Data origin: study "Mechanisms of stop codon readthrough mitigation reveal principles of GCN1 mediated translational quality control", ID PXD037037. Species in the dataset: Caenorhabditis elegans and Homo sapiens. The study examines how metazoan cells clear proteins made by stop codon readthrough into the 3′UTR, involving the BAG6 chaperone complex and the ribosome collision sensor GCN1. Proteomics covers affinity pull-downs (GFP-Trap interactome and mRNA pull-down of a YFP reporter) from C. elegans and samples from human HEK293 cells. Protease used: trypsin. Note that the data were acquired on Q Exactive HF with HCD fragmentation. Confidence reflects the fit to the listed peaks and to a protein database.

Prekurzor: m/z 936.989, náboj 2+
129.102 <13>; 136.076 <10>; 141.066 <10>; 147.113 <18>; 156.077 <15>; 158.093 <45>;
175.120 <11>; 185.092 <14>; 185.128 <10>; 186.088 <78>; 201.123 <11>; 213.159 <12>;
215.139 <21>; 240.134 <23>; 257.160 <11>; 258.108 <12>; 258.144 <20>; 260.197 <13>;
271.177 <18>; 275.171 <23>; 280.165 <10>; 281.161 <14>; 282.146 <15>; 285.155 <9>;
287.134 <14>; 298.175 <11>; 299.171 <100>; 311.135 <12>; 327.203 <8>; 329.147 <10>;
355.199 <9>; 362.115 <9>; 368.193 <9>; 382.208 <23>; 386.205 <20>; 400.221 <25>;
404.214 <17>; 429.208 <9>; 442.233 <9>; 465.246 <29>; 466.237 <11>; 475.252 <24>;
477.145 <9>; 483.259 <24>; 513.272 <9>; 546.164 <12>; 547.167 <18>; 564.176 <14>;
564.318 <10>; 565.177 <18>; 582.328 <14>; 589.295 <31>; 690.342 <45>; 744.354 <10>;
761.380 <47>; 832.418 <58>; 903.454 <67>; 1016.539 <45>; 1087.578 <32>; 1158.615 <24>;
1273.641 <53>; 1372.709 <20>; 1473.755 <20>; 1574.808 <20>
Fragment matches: y1 = 147.113; y2 = 275.171; y3 = 404.214; y4 = 475.252; y5 = 589.295; y6 = 690.342; y7 = 761.380; y8 = 832.418; y9 = 903.454; y10 = 1016.539; y11 = 1087.578; y12 = 1158.615; y13 = 1273.641; y14 = 1372.709; y15 = 1473.755; y16 = 1574.808; b2 = 186.088; b3 = 299.171; b4 = 400.221; y1-H2O = 129.102; y2-H2O = 257.160; y2-NH3 = 258.144; y3-H2O = 386.205; y7-NH3 = 744.354; b3-H2O = 281.161; b3-NH3 = 282.146; b4-H2O = 382.208; b5-H2O = 483.259; b6-H2O = 582.328; a2 = 158.093; a3 = 271.177; AL internal = 185.128; TV internal = 201.123; LT internal = 215.139; EQ internal = 258.108; ATN internal = 287.134; AEQ-H2O internal = 311.135; AALA internal = 327.203; AEQ internal = 329.147
Matches:
#1 NALTTVDAALAAATNAEQK, 0.99
Chemical formula: C78H133N23O30; Calculated monoisotopic mass: 1871.9589 Da; Intensity explained: 77%; Bond coverage: 17 of 18; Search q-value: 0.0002; Order not fixed by the main ion series: N1-A2